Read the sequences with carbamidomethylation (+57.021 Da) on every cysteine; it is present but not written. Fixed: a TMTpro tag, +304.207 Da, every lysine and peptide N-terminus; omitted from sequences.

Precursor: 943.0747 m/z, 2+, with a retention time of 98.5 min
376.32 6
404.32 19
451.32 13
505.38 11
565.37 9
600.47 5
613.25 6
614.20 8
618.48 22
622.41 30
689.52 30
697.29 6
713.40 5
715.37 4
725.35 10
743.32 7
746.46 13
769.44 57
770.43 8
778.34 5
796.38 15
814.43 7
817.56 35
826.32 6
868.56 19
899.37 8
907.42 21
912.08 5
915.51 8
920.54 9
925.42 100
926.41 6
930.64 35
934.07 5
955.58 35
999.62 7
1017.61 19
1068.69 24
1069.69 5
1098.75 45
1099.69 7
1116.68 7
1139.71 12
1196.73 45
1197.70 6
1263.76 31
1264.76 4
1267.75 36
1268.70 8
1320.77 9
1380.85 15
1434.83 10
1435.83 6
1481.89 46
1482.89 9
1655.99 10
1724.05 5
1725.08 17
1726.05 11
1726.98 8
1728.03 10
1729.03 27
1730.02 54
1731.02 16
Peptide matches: {"VTLAGALSVFGNK": "firm"}
Modified residues: only the fixed ones | Molecular formula: C74[13C]14H147N17[15N]4O23 | Monoisotopic mass: 1884.1330 Da | Precursor error: +1.0 ppm | Intensity explained: 64% | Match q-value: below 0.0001 | Precursor neutral mass: 1884.135 Da | Order not fixed by the main ion series: none
Assignments: a(1) at 376.32, b(1) at 404.32, y(1) at 451.32, b(2) at 505.38, y(2) at 565.37, b(3)-H2O at 600.47, b(3) at 618.48, y(3) at 622.41, b(4) at 689.52, b(5) at 746.46, y(4) at 769.44, y(4) isotope at 770.43, b(6) at 817.56, y(5) at 868.56, b(7) at 930.64, precursor-H2O^2+ at 934.07, y(6) at 955.58, b(8)-H2O at 999.62, b(8) at 1017.61, y(7) at 1068.69, y(7) isotope at 1069.69, b(9)-H2O at 1098.75, b(9)-H2O isotope at 1099.69, b(9) at 1116.68, y(8) at 1139.71, y(9) at 1196.73, y(9) isotope at 1197.70, b(10) at 1263.76, b(10) isotope at 1264.76, y(10) at 1267.75, y(10) isotope at 1268.70, b(11) at 1320.77, y(11) at 1380.85, b(12) at 1434.83, b(12) isotope at 1435.83, y(12) at 1481.89, y(12) isotope at 1482.89

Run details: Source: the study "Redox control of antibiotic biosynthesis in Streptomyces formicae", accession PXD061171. Species sampled: Streptomyces formicae. Sample details: material: whole-cell biomass; medium: SFM agar; time: 5 days growth. Proteolysis was carried out with trypsin. The measurements used Orbitrap Eclipse as the mass spectrometer and CID for fragmentation. Fragment m/z values are accurate only to about 0.5.